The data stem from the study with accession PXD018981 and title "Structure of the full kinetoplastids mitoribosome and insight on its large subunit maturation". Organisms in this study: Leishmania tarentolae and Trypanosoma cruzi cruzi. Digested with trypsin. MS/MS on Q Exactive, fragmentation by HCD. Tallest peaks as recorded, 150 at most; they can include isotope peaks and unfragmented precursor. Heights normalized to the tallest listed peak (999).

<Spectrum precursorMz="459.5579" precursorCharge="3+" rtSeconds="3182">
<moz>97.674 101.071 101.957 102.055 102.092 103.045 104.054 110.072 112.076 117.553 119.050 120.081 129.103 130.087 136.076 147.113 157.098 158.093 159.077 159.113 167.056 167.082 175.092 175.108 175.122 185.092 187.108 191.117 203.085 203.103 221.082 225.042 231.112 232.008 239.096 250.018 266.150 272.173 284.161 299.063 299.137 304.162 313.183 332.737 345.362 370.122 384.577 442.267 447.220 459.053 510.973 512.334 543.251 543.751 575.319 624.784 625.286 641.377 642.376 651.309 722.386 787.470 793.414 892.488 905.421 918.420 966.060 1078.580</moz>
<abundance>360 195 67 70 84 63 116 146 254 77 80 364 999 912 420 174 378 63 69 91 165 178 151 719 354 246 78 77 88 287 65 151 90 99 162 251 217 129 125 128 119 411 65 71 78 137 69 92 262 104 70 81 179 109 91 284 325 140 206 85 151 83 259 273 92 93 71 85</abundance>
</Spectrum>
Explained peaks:
mz,ion
102.055,imm E
120.081,imm F
136.076,imm Y
158.093,y1-NH3
175.122,y1
304.162,y2
543.251,y8^2
543.751,y8^2 isotope
624.784,y9^2
625.286,y9^2 isotope
651.309,y5
905.421,y7-NH3
Call: KYYRDFAEER, near certain, 99%
Calculated monoisotopic mass: 1375.6521 Da
Precursor mass error: -0.1 ppm
Share of listed intensity explained: 21%
Backbone bonds with an ion: 5 of 9
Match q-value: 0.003
From protein: Uncharacterized protein (LtaPh_0501300, A0A640K9F6)
Protein's organism: Leishmania tarentolae
Residues the ladder does not order: Y3-D5, F6-E8
Probable co-eluting peptide: TTPSVVAFKGNEK (3+, m/z 459.92): y1 147.113, b2 203.103, y4 447.220, y6 722.386, y7 793.414, y8 892.488